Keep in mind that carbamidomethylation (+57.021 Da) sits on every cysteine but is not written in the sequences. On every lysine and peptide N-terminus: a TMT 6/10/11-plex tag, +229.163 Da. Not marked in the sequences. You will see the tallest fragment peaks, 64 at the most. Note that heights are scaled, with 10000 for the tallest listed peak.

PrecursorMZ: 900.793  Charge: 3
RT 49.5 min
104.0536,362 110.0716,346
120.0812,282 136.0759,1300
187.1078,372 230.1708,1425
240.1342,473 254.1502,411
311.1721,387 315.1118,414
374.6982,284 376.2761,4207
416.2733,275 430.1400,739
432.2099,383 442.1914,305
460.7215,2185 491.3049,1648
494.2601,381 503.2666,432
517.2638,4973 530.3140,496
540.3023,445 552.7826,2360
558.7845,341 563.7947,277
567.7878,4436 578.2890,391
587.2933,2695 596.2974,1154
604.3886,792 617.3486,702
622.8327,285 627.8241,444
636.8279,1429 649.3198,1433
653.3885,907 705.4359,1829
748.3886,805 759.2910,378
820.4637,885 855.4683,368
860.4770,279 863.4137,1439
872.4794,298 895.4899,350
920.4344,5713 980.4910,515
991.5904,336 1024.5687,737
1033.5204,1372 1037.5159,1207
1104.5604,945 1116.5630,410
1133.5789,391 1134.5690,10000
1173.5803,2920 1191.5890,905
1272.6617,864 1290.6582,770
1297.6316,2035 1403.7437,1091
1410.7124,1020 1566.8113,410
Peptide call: SVNSMDGLASVLYPGCDTLDK (confidence 0.99)
Formula: C110[13C]8H192N26[15N]2O39S2; Calculated monoisotopic mass: 2699.3552 Da; Intensity explained: 68%; Cleavages seen: 19 of 20; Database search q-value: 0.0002; Protein's organism: Rattus norvegicus; Precursor neutral mass: 2699.357 Da; Order not shown by the fragments: S1-V2
Ions assigned:
104.0536,362[imm(M)] 110.0716,346[?]
120.0812,282[?] 136.0759,1300[imm(Y)]
187.1078,372[SV internal] 230.1708,1425[whole tag]
240.1342,473[?] 254.1502,411[?]
311.1721,387[?] 315.1118,414[PGC internal]
374.6982,284[?] 376.2761,4207[y1]
416.2733,275[b2] 430.1400,739[PGCD internal]
432.2099,383[?] 442.1914,305[?]
460.7215,2185[?] 491.3049,1648[y2]
494.2601,381[?] 503.2666,432[?]
517.2638,4973[?] 530.3140,496[b3]
540.3023,445[?] 552.7826,2360[?]
558.7845,341[y8-H2O²⁺] 563.7947,277[?]
567.7878,4436[y8²⁺] 578.2890,391[?]
587.2933,2695[?] 596.2974,1154[?]
604.3886,792[y3] 617.3486,702[b4]
622.8327,285[?] 627.8241,444[?]
636.8279,1429[?] 649.3198,1433[y9²⁺]
653.3885,907[?] 705.4359,1829[y4]
748.3886,805[b5] 759.2910,378[?]
820.4637,885[y5] 855.4683,368[?]
860.4770,279[?] 863.4137,1439[b6]
872.4794,298[?] 895.4899,350[?]
920.4344,5713[b7] 980.4910,515[y6]
991.5904,336[?] 1024.5687,737[?]
1033.5204,1372[b8] 1037.5159,1207[y7]
1104.5604,945[b9] 1116.5630,410[y8-H2O]
1133.5789,391[?] 1134.5690,10000[y8]
1173.5803,2920[b10-H2O] 1191.5890,905[b10]
1272.6617,864[?] 1290.6582,770[b11]
1297.6316,2035[y9] 1403.7437,1091[b12]
1410.7124,1020[y10] 1566.8113,410[b13]

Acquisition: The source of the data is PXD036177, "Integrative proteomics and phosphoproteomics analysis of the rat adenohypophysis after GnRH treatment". Sampled organism(s): Rattus norvegicus. Recorded for this sample: material: adenohypophysis; multiplexed conditions: negative control and GnRH (gonadorelin) treated. Digestion was done with trypsin. Tandem mass spectra were obtained on Q Exactive HF by means of HCD fragmentation.